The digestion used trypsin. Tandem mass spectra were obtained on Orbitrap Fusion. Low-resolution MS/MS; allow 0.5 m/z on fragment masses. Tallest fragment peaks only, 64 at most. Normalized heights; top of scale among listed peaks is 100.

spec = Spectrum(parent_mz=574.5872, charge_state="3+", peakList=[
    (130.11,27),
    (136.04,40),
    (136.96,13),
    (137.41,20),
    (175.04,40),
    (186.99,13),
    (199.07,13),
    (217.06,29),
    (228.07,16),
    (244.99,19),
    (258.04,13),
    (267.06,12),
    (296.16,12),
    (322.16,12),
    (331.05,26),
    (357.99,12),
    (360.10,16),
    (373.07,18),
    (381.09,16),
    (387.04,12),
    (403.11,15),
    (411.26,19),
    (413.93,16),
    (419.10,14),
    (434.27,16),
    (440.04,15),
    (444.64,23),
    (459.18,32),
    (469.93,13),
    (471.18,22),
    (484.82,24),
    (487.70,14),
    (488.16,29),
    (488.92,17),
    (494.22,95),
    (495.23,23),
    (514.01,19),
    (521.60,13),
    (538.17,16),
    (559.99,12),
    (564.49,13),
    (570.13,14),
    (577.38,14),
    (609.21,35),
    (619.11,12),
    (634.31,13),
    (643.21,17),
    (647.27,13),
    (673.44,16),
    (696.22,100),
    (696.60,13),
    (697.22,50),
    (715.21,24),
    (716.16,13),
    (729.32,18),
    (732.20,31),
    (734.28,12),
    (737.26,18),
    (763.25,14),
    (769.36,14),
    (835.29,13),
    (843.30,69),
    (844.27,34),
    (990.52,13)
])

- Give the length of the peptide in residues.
  Its length is 14 residues.

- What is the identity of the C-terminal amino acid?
  R, arginine.

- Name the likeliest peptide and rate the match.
  MLDENEFFSDYGVR
Reliability: 0.99

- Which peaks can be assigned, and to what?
  m/z 136.04: imm Y
m/z 175.04: y(1)
m/z 217.06: a(2)
m/z 331.05: y(3)
m/z 360.10: b(3)
m/z 440.04: b(7)++
m/z 494.22: y(4)
m/z 495.23: y(4) isotope
m/z 609.21: y(5)
m/z 696.22: y(6)
m/z 715.21: b(6)-NH3
m/z 716.16: b(6)-NH3 isotope
m/z 732.20: b(6)
m/z 843.30: y(7)
m/z 844.27: y(7) isotope
m/z 990.52: y(8)

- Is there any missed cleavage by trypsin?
  It has none.